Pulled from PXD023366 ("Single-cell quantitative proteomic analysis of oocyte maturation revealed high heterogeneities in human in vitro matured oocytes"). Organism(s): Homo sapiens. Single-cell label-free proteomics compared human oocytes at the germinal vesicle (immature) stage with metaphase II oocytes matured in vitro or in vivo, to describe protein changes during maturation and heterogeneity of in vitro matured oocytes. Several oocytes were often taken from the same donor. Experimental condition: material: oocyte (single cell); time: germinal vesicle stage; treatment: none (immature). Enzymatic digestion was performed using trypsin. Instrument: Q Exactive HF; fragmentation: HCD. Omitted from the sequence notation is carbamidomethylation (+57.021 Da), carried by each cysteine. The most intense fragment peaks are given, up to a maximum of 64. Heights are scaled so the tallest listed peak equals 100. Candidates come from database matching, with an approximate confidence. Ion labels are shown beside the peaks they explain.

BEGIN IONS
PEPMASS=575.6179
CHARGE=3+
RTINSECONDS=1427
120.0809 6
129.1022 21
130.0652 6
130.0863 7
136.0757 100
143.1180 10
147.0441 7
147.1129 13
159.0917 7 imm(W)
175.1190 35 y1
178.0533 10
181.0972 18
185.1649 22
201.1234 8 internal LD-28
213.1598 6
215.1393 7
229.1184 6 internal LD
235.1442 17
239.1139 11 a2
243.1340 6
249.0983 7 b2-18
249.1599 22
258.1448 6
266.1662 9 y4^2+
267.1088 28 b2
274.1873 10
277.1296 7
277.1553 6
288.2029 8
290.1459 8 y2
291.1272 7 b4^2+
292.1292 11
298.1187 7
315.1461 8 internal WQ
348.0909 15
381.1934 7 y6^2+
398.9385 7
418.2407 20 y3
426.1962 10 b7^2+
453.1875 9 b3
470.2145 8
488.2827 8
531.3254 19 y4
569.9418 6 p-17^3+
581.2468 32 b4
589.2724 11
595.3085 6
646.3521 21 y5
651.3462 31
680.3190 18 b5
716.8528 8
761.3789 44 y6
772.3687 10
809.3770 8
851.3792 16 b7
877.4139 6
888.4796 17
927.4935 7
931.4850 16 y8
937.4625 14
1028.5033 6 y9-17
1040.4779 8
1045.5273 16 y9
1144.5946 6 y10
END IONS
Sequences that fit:
  HEWQVNGLDDIKDR: secure, 99%
Calculated mass: 1723.8278 Da | Precursor error: +2.4 ppm | Intensity explained: 43% | Bonds covered: 12 of 13 | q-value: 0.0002 | Source protein: Cofilin-2 (CFL2, Q9Y281) | Protein's organism: Homo sapiens | Precursor neutral mass: 1723.832 Da